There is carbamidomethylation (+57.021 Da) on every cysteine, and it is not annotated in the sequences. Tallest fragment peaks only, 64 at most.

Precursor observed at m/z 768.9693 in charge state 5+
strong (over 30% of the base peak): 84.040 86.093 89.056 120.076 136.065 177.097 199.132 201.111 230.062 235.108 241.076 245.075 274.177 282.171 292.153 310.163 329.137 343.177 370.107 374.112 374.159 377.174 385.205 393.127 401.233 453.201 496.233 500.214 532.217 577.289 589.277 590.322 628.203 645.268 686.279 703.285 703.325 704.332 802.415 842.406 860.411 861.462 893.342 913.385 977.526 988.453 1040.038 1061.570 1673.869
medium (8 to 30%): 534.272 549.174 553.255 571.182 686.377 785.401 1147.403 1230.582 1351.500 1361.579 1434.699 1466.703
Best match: EDENTGITSLVVNDYIPSGYKPSLFLEGVNGEEVR
Certainty: toss-up
Identified fragments:
- 703.325: y(6)
- 589.277: y(5)
- 86.093: L/I immonium
- 988.453: y(9)
- 802.415: y(7)
- 245.075: b(2)
- 842.406: y(8)-NH3
- 374.112: b(3)
- 628.203: b(6)-H2O
- 1673.869: y(15)
- 785.401: y(21)+++
- 1230.582: y(11)-H2O

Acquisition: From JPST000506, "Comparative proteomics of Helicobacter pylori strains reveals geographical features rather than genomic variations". The sample: organism: Helicobacter pylori. Digestion protease: trypsin.